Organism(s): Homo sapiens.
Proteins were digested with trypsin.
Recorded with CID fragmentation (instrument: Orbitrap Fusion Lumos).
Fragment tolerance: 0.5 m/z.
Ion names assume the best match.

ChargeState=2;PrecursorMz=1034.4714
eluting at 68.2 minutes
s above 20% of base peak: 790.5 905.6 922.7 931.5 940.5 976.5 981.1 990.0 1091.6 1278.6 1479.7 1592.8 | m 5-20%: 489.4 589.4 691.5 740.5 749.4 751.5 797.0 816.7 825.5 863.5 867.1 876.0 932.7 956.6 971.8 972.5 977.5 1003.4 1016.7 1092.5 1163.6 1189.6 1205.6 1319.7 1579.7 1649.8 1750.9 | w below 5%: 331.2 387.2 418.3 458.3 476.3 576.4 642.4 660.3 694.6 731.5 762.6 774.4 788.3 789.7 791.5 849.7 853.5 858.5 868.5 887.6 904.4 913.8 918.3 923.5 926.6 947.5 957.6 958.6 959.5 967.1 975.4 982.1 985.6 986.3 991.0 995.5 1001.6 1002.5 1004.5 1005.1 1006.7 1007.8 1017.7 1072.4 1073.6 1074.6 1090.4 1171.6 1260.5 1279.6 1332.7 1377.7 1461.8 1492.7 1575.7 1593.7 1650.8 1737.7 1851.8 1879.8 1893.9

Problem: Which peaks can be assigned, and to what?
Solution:
331.2	b1
418.3	b2
458.3	y5-H2O
476.3	y5
489.4	b3
576.4	b4
589.4	y6
691.5	b5
731.5	y7-H2O
749.4	y7
762.6	a6
790.5	b6
791.5	b6 iso1
863.5	y8
887.6	b7-H2O
905.6	b7
958.6	b8-H2O
976.5	b8
977.5	y9
1091.6	b9
1092.5	y10
1163.6	y11
1205.6	b10
1260.5	y12-H2O
1278.6	y12
1279.6	y12 iso1
1319.7	b11
1377.7	y13
1461.8	b12-H2O
1479.7	b12
1492.7	y14
1575.7	b13-NH3
1579.7	y15
1592.8	b13
1593.7	b13 iso1
1649.8	b14
1737.7	y17
1750.9	b15
1879.8	b16

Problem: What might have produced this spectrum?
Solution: [+229.1629]-TSASDVDADNNC[+57.0215]LGTEVA
Estimated probability: 0.99

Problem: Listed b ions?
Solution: b1, b2, b3, b4, b5, b6, b7, b8, b9, b10, b11, b12, b13, b14, b15 and b16.

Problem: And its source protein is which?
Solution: Semaphorin-4A (SEMA4A, Q9H3S1), residues 744 to 761.